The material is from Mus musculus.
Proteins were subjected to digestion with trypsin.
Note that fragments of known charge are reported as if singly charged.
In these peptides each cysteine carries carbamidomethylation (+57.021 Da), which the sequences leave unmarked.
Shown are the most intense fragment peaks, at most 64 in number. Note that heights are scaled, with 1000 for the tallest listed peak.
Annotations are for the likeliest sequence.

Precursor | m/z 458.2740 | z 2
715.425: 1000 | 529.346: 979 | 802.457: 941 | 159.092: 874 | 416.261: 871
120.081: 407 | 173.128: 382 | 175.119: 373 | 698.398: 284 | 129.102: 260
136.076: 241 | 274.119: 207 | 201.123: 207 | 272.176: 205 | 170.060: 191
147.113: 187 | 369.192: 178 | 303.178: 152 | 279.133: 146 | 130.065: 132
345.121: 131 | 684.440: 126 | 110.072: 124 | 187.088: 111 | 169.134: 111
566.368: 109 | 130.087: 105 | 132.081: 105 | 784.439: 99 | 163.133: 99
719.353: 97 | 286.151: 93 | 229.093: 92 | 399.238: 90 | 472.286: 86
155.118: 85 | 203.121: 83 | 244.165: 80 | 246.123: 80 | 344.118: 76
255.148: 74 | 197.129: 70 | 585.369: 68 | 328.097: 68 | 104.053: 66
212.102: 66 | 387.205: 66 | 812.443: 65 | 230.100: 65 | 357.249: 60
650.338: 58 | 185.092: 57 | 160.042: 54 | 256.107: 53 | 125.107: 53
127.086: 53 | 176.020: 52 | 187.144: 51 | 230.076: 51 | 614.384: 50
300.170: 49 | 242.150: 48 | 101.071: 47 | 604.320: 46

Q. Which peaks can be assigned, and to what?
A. Q immonium = 101.071 | W immonium = 159.092 | y1 = 175.119 | a2 = 272.176 | y2-17 = 286.151 | b2 = 300.170 | y2 = 303.178 | b3-18 = 369.192 | b3 = 387.205 | y3-17 = 399.238 | y3 = 416.261 | y4 = 529.346

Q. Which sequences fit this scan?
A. WLSLLQR
Certainty: 0.95

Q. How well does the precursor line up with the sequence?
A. Error -0.4 ppm vs. calculated m/z 458.2742.

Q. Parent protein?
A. Rho GTPase-activating protein 20 (Arhgap20, Q6IFT4), residues 176 to 182.

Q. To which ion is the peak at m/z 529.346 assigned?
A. The ion y4 gives the peak at m/z 529.346; it corresponds to the last 4 residues (LLQR), charge 1+.